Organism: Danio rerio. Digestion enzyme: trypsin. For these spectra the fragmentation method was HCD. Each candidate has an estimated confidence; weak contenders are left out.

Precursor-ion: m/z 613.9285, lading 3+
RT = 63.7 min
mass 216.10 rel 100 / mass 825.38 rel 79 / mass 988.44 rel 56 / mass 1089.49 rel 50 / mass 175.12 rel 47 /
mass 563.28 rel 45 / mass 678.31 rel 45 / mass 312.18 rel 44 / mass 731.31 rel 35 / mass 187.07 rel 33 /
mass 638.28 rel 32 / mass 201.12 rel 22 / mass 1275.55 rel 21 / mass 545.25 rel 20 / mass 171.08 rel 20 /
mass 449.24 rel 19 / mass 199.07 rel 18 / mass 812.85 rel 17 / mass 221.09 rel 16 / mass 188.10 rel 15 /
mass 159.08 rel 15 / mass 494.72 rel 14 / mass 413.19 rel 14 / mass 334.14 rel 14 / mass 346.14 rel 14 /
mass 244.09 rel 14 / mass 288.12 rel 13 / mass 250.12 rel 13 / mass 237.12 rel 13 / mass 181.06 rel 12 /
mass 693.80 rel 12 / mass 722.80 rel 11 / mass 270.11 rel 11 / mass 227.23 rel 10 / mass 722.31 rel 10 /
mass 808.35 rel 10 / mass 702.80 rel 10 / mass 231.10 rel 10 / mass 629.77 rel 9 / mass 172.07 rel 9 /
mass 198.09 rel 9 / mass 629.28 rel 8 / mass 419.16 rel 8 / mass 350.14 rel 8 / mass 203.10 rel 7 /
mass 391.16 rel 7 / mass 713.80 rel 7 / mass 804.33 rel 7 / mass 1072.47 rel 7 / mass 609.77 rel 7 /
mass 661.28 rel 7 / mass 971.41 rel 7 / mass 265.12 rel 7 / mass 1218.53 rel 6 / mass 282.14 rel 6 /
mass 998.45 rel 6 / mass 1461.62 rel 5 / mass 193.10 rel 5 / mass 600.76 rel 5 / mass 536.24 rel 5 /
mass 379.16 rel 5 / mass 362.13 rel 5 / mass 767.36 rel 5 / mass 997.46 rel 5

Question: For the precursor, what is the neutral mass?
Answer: Take the m/z, subtract 1.00728, multiply what remains by 3, and you get 1838.764 Da.

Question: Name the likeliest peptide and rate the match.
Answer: TNYGEGETYFDNHHR
Probability: 0.99

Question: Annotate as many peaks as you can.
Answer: GE-CO internal 159.08, y1 175.12, GE internal 187.07, a2 188.10, YG-CO internal 193.10, b2-H2O 198.09, b2-NH3 199.07, ET-CO internal 203.10, b2 216.10, YG internal 221.09, ET internal 231.10, TY-CO internal 237.12, GEG internal 244.09, TY internal 265.12, GET-H2O internal 270.11, y4 2+ 282.14, GET internal 288.12, y2 312.18, YGE internal 350.14, b3-NH3 362.13, b3 379.16, y6 2+ 413.19, b4-NH3 419.16, y3 449.24, y7 2+ 494.72, y8-H2O 2+ 536.24, y8 2+ 545.25, y4 563.28, y9-H2O 2+ 600.76, y9 2+ 609.77, y10-H2O 2+ 629.28, y10-NH3 2+ 629.77, y10 2+ 638.28, y5-NH3 661.28, y5 678.31, y11-H2O 2+ 693.80, y11 2+ 702.80, y12-H2O 2+ 722.31, y12-NH3 2+ 722.80, y12 2+ 731.31, y13-NH3 2+ 804.33, y6-NH3 808.35, y13 2+ 812.85, y6 825.38, y7-NH3 971.41, y7 988.44, y8-NH3 1072.47, y8 1089.49, y9 1218.53, y10 1275.55, y12 1461.62

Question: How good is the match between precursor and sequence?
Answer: Calculated m/z: 613.9276; error: +1.5 ppm.

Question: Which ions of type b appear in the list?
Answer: b2 and b3.

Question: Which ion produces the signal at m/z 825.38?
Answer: For m/z 825.38, the assignment is y6: the last 6 residues (FDNHHR), charge 1+.

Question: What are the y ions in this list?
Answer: y1, y2, y3, y4, y5, y6, y7, y8, y9, y10, y11, y12 and y13.